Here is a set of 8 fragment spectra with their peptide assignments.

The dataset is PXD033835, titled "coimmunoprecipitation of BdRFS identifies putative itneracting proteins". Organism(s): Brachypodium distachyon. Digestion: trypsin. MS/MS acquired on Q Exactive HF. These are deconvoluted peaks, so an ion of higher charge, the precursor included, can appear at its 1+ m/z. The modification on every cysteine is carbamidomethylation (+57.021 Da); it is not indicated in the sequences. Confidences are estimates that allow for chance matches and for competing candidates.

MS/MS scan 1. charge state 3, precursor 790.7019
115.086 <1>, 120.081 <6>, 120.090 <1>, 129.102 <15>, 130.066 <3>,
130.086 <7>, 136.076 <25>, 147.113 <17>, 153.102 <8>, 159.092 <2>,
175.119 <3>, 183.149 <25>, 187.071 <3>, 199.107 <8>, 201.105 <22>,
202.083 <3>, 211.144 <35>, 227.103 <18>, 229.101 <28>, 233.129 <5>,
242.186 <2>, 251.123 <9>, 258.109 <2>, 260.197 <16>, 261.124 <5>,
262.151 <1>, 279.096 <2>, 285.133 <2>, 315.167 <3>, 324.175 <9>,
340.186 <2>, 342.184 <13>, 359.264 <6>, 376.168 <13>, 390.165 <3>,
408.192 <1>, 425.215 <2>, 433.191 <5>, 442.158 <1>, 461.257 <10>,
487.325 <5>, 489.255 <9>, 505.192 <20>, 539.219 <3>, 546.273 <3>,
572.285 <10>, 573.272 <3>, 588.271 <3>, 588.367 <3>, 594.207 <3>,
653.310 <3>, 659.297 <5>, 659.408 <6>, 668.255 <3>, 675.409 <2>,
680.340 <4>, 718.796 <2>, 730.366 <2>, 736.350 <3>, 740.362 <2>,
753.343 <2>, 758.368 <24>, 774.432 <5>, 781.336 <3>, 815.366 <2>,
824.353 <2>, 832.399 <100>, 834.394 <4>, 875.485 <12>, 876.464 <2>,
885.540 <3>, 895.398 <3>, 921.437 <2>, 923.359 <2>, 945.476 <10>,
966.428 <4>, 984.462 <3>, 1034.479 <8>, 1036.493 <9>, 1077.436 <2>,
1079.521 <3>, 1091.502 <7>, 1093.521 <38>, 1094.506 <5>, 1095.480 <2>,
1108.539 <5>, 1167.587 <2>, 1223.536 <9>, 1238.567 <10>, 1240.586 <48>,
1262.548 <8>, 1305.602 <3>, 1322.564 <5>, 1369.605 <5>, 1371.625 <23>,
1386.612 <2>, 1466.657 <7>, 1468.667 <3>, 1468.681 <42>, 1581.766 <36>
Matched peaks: {"832.399": "y6", "136.076": "Y immonium", "758.368": "b8", "505.192": "int. PEYD", "572.285": "y4", "945.476": "y7", "1262.548": "b12", "1091.502": "y8-NH3", "120.081": "F immonium", "1369.605": "y10-NH3", "1108.539": "y8", "659.297": "b7", "315.167": "b3", "668.255": "int. PEYDY", "984.462": "b10", "546.273": "y8-NH3^2", "781.336": "int. PEYDYL", "390.165": "int. PEY", "175.119": "y1", "588.271": "b6", "425.215": "y3", "258.109": "int. GEA", "740.362": "b8-H2O", "815.366": "y6-NH3", "262.151": "y2", "408.192": "y3-NH3", "442.158": "int. YDY"}
Assignment: GKESGEAVPEYDYLPYFYSR (99%)
Calculated monoisotopic mass: 2369.0852 Da | Share of listed intensity explained: 29% | Order not fixed by the main ion series: G1-E3, S4-E6, P9-E10, Y11-D12, P15-Y16

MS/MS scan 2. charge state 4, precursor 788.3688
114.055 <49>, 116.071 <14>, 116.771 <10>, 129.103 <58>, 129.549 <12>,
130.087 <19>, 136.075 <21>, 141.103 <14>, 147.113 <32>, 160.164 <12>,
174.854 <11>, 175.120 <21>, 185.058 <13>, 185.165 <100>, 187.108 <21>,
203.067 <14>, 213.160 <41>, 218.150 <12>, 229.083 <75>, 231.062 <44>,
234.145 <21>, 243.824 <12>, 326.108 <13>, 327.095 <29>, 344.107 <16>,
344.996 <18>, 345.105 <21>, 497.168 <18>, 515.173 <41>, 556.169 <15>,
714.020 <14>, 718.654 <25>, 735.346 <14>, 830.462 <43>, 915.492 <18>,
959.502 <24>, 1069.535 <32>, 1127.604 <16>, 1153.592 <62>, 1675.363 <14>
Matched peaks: {"229.083": "b2", "1153.592": "y10", "129.103": "y1-H2O", "114.055": "b1", "515.173": "b5", "147.113": "y1", "1069.535": "y19^2", "345.105": "int. DDN", "234.145": "y2", "130.087": "y1-NH3", "915.492": "y8", "497.168": "b5-H2O", "344.107": "b3"}
Assignment: (ac)-ADDNGGGGDLVVEDVRAEADTHPREEGLSK (90%)
Calculated monoisotopic mass: 3149.4497 Da | Share of listed intensity explained: 44% | Order not fixed by the main ion series: N4-G5, G6-V11, V12-D20, T21-H22, P23-L28

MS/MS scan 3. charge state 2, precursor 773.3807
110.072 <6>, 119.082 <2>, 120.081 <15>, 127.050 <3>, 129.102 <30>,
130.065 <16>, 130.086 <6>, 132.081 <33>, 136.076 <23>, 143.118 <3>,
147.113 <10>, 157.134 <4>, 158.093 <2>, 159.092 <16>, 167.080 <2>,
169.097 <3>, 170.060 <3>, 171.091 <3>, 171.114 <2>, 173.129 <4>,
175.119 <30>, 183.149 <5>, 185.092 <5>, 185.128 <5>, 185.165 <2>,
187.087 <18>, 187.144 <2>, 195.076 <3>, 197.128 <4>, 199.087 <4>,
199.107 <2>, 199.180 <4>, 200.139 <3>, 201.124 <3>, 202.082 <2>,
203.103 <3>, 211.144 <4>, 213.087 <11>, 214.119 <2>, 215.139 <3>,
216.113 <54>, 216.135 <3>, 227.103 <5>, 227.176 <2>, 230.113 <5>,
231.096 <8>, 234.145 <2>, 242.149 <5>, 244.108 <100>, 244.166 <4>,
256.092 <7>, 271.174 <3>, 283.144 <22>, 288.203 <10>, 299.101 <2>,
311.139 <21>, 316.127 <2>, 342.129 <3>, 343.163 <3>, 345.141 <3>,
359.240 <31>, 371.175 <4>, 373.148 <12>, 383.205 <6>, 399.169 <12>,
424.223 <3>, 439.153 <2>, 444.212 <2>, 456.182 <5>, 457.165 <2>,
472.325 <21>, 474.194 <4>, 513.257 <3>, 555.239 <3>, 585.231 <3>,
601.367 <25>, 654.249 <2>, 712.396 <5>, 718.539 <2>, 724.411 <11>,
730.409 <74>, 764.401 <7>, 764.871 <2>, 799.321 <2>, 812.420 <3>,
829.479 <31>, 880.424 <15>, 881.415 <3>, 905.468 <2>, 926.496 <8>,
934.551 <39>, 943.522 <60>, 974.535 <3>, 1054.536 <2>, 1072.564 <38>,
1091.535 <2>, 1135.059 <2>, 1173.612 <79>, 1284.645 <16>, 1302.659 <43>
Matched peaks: {"244.108": "b2", "1173.612": "y10", "730.409": "y6", "943.522": "y8", "216.113": "a2", "1302.659": "y11", "1072.564": "y9", "359.240": "y3", "829.479": "y7", "175.119": "y1", "601.367": "y5", "472.325": "y4", "1284.645": "y11-H2O", "159.092": "W immonium", "373.148": "b3", "213.087": "int. ET-H2O", "288.203": "y2", "231.096": "int. ET", "926.496": "y8-NH3", "185.128": "int. IA", "712.396": "y6-H2O", "157.134": "int. IA-CO", "474.194": "b4", "345.141": "int. TEN", "203.103": "int. ET-CO", "343.163": "int. ENV", "271.174": "y2-NH3", "585.231": "b5-H2O", "444.212": "int. TENV", "799.321": "b7-NH3", "158.093": "y1-NH3", "764.871": "p-NH3^2", "316.127": "int. WE", "214.119": "int. NV"}
Assignment: GWETENVEEIALR (99%)
Calculated monoisotopic mass: 1544.7471 Da | Share of listed intensity explained: 62% | Order not fixed by the main ion series: G1-W2

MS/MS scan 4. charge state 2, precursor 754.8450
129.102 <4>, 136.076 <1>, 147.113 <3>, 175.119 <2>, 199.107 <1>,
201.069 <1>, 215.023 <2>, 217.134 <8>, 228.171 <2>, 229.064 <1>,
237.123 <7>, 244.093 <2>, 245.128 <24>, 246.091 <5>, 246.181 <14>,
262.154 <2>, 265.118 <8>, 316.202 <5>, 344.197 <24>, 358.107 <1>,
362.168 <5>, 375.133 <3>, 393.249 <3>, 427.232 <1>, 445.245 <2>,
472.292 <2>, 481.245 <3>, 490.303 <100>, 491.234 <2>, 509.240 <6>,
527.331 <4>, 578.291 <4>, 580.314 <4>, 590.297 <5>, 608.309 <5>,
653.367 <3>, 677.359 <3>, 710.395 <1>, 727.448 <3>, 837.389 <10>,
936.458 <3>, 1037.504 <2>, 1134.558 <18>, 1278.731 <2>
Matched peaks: {"1134.558": "y10", "837.389": "y7", "246.091": "b2", "578.291": "y5", "936.458": "y8", "677.359": "y6", "375.133": "b3", "1037.504": "y9", "175.119": "y1", "229.064": "b2-NH3", "358.107": "b3-NH3"}
Assignment: MNEPTVCVSTTNR (99%)
Calculated monoisotopic mass: 1507.6759 Da | Share of listed intensity explained: 16% | Order not fixed by the main ion series: M1-N2, S9-N12

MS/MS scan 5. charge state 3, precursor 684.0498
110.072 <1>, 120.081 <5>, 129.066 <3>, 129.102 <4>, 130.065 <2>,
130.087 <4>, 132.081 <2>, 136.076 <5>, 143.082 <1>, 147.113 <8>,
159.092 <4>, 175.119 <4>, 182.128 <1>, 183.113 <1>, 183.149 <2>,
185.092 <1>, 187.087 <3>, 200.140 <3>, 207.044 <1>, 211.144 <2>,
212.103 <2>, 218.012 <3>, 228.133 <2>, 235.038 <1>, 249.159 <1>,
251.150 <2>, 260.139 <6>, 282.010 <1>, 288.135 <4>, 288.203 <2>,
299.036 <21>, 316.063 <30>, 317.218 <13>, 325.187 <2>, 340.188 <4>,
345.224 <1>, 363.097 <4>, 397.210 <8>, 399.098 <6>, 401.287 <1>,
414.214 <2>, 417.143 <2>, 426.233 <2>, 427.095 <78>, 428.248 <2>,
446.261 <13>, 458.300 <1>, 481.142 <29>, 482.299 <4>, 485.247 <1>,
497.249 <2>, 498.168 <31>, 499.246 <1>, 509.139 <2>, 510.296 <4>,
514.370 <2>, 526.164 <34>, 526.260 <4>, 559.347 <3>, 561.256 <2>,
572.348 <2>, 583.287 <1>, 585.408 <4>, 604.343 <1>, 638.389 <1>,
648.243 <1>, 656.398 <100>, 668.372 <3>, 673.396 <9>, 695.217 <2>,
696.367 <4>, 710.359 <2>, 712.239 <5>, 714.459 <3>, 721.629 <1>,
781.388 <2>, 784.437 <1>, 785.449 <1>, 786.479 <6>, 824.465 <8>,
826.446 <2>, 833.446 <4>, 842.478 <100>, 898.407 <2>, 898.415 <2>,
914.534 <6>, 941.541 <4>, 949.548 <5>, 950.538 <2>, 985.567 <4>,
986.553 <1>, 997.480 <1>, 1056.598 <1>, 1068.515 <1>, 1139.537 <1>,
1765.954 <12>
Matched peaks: {"673.396": "y6", "786.479": "y7", "136.076": "Y immonium", "949.548": "y8", "120.081": "F immonium", "175.119": "y1", "572.348": "y5", "458.300": "y4", "345.224": "y3"}
Assignment: LFKDNTPSVVYITNLAVR (90%)
Calculated monoisotopic mass: 2049.1259 Da | Share of listed intensity explained: 6% | Order not fixed by the main ion series: L1-V10, A16-V17

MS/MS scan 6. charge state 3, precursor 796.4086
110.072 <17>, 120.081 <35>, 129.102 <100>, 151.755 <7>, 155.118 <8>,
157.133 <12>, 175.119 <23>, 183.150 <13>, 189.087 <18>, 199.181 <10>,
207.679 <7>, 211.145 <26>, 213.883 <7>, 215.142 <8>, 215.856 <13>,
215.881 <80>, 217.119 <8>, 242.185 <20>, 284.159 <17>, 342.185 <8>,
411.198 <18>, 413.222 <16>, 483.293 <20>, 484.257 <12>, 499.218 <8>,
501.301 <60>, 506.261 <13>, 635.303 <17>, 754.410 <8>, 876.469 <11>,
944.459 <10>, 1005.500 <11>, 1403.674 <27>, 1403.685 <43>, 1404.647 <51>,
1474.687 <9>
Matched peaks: {"501.301": "b5", "1403.674": "y11", "175.119": "y1", "483.293": "b5-H2O", "189.087": "b2", "284.159": "b3-H2O", "413.222": "int. APLM", "484.257": "int. PLMAA", "1005.500": "y8", "876.469": "y7", "1474.687": "y12", "342.185": "int. PLM"}
Assignment: STIKAPLMAAPDWEEKEMALR (90%)
Calculated monoisotopic mass: 2386.2025 Da | Share of listed intensity explained: 30% | Order not fixed by the main ion series: S1-T2, I3-A5, P6-A9, P11-W13, E15-L20

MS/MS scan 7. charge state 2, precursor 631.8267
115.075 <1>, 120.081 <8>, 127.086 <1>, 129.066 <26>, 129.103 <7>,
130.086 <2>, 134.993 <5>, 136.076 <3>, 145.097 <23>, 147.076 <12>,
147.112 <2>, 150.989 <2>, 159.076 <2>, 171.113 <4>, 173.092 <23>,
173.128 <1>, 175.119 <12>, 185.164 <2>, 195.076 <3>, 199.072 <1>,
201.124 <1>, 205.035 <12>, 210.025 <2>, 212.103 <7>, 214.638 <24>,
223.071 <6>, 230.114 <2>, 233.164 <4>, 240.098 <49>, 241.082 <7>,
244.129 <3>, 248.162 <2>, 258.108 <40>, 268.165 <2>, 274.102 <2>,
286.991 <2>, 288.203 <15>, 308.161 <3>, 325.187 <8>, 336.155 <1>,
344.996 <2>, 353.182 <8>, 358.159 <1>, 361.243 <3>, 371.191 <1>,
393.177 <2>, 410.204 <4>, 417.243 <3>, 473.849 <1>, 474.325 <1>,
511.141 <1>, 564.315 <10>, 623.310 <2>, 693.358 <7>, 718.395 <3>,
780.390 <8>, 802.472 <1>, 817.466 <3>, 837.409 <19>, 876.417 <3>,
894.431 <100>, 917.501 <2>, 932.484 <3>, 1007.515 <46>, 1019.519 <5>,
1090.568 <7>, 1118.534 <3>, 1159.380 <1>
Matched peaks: {"145.097": "a2", "173.092": "b2", "1090.568": "y10", "129.103": "y1-H2O", "1019.519": "y9", "244.129": "b3", "718.395": "y6", "932.484": "y8", "361.243": "y3", "817.466": "y7", "248.162": "y2", "147.112": "y1", "623.310": "p-NH3^2", "130.086": "y1-NH3", "474.325": "y4"}
Assignment: TAASDVDELITK (90%)
Calculated monoisotopic mass: 1261.6402 Da | Share of listed intensity explained: 15% | Order not fixed by the main ion series: T1-A2, D7-E8

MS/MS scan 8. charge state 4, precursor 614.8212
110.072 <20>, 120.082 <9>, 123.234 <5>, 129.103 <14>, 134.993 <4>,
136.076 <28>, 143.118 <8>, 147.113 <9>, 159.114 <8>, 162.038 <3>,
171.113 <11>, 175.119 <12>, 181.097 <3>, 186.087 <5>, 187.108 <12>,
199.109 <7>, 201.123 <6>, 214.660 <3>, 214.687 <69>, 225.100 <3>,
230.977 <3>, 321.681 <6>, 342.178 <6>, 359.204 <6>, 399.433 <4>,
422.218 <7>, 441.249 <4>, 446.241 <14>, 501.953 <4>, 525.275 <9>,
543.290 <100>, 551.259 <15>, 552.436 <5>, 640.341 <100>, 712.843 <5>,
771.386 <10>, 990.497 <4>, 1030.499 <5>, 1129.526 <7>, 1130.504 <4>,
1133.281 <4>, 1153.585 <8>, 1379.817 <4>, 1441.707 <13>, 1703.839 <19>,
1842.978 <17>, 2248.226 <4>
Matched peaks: {"543.290": "y5", "640.341": "y6", "136.076": "Y immonium", "110.072": "H immonium", "1703.839": "b15", "551.259": "b5", "446.241": "y4", "1441.707": "b13", "187.108": "int. SV", "175.119": "y1", "525.275": "y5-H2O", "159.114": "int. SV-CO", "422.218": "b4", "359.204": "y3", "342.178": "y3-NH3", "186.087": "b2", "712.843": "b13-NH3^2", "225.100": "int. HS"}
Assignment: ANVHEPEILVDHSVYLPPSPSR (90%)
Calculated monoisotopic mass: 2455.2496 Da | Share of listed intensity explained: 61% | Order not fixed by the main ion series: A1-N2, V3-H4, P6-S13, V14-Y15, P20-S21